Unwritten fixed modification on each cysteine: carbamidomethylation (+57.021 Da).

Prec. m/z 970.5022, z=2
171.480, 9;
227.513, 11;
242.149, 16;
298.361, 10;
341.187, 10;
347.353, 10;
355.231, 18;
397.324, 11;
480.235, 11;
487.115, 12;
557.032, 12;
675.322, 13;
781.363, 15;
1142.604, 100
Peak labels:
y6 675.322
y11 1142.604
b2 +QL 242.149
b3 +I 355.231
b7-NH3 781.363
Peptide: QLIEENAPSLAVQSESPK
Confidence: possible, 60%
Precursor neutral mass: 1938.990 Da

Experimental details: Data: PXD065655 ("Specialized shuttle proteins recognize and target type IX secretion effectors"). organism=Flavobacterium johnsoniae. The sample: strain: CJ1827 (streptomycin-resistant derivative of ATCC 17061); material: cell lysate; medium: Casitone Yeast Extract (CYE); extract: anti-GFP co-immunoprecipitation after DSSO cross-linking. Digestion enzyme: trypsin. Mass spectrometer used: Q Exactive Plus. Peaks come from MaxQuant's processed lists, in which most multiply charged fragments are given as 1+.